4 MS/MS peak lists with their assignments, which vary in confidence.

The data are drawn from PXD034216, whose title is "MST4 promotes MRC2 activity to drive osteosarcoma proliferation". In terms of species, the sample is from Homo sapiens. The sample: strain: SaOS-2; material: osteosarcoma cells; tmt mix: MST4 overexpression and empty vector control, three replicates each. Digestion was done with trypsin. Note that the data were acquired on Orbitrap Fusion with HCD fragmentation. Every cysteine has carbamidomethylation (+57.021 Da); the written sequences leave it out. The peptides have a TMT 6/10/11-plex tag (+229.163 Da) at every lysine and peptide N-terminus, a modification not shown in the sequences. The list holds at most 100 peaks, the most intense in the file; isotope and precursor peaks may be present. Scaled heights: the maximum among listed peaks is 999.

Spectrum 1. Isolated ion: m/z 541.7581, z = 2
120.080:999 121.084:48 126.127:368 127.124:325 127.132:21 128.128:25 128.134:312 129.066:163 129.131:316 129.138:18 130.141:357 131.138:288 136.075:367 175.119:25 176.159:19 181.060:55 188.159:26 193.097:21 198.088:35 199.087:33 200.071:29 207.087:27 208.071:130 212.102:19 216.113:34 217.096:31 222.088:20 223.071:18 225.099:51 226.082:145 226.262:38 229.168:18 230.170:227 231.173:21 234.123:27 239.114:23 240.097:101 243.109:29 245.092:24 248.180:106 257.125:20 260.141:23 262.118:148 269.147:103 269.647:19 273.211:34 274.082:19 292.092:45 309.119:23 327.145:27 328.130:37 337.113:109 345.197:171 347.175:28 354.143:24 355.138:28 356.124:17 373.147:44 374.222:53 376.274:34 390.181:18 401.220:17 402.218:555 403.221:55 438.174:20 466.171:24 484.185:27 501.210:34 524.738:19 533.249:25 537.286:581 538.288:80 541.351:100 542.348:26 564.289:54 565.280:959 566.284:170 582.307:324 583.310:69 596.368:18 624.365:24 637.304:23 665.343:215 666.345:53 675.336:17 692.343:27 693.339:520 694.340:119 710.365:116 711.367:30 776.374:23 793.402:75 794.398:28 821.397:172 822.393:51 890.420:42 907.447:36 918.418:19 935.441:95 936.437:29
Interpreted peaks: nothing assigned
Putative IDs: none found

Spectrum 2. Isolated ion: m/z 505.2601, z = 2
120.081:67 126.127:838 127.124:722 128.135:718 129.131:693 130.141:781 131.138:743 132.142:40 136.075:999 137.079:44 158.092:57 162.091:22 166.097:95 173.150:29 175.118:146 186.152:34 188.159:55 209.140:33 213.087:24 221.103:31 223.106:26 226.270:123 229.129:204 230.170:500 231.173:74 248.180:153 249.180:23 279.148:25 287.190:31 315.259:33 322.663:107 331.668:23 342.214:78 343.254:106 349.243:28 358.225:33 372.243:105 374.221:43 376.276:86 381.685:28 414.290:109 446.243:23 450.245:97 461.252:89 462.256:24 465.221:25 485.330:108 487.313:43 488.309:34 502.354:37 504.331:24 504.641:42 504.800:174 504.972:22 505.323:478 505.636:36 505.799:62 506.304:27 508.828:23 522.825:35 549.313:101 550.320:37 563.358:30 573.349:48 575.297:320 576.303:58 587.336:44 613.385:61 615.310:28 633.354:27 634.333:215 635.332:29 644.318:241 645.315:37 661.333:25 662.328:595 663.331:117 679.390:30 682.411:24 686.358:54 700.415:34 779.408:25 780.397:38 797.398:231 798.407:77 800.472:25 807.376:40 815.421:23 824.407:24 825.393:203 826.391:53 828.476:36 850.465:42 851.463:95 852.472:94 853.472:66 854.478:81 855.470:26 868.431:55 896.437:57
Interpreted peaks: nothing assigned
Putative IDs: no reliable match

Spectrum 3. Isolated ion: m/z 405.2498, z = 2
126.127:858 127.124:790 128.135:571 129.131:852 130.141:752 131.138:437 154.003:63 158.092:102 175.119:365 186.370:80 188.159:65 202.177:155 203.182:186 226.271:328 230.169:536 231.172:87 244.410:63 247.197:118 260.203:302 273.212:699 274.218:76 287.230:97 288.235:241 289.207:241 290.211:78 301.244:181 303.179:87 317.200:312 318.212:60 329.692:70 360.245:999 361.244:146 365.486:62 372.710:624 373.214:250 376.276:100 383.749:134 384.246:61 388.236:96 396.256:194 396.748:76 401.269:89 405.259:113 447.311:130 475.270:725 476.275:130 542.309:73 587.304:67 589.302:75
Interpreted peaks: nothing assigned
Putative IDs: not identified

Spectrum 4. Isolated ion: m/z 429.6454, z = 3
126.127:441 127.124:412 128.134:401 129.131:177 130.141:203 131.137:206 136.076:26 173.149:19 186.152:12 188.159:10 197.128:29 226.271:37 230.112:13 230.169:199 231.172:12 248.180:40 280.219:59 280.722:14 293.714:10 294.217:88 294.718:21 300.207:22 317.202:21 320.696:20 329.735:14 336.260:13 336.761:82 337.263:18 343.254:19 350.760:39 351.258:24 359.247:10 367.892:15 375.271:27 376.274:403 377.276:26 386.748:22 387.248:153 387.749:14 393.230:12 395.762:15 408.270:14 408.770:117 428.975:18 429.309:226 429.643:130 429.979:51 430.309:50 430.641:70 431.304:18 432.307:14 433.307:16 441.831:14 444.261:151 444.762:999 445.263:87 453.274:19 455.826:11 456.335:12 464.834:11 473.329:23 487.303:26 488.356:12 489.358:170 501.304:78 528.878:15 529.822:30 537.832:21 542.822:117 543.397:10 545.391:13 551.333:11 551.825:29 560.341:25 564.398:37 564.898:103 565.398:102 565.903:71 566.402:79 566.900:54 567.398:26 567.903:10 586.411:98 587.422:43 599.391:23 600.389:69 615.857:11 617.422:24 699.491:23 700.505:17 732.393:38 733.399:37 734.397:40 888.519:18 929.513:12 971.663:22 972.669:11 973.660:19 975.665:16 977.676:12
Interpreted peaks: nothing assigned
Putative IDs: no peptide assigned